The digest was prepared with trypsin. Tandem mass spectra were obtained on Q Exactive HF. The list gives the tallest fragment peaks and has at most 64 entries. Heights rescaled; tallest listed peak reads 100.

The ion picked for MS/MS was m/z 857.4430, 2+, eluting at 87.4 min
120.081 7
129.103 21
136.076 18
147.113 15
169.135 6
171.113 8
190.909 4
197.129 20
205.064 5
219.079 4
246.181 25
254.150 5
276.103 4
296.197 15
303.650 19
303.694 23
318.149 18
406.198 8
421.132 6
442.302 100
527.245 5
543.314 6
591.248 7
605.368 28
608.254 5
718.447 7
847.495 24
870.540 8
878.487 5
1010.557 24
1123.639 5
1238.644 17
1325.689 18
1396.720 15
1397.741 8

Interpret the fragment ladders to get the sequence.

Charge 2+ and m/z 857.4430 put the neutral mass of the precursor at 1712.871 Da.

From a start of water plus a proton (19.018), the y ions read from the C-terminal end:
y1 147.113: +128.095 = K
y2 246.181: +99.068 = V
y4 442.302: +196.121 = a gap that fits P + V (order open)
y5 605.368: +163.066 = Y
y6 718.447: +113.079 = L/I
y7 847.495: +129.048 = E
y8 1010.557: +163.062 = Y
y9 1123.639: +113.082 = L/I
y11 1325.689: +202.050 = a gap that fits D + S (order open)
y12 1396.720: +71.031 = A
Last y -> MH+ (whole peptide): 317.16 = an unresolved gap

The b-ion series, read from the N-terminus, with a start of 1.007 (one proton):
b2 171.113: +170.106 = a gap that fits A + V, or G + L/I (order open)
b3 318.149: +147.036 = M(+15.99)
b ion 591.248: +273.099 = a gap that fits C(+57.02) + L/I, or S + W (order open)

Together the steps give {170.106}M[Oxidation]A{202.050}LYELY{196.121}VK, with each open stretch written as its mass. Mass does not tell L from I, so L stands for either.

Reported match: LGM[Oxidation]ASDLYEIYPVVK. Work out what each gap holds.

170.106 = LG (calculated 170.106)
202.050 = SD (calculated 202.059)
196.121 = PV (calculated 196.121)
The whole peptide comes to 1712.870 Da, against 1712.871 measured.

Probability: 0.99
Peak labels: y1 = 147.113; y2 = 246.181; y4 = 442.302; y5 = 605.368; y6 = 718.447; y7 = 847.495; y8 = 1010.557; y9 = 1123.639; y11 = 1325.689; y12 = 1396.720; b2 = 171.113; b3 = 318.149; b6 = 591.248; y1-H2O = 129.103; b3-CH4SO = 254.150; b6-CH4SO = 527.245; PV-CO internal = 169.135; PV internal = 197.129; GM[Oxidation] internal = 205.064; M[Oxidation]A internal = 219.079; GM[Oxidation]A internal = 276.103; PVV internal = 296.197; LYE internal = 406.198; immonium Y = 136.076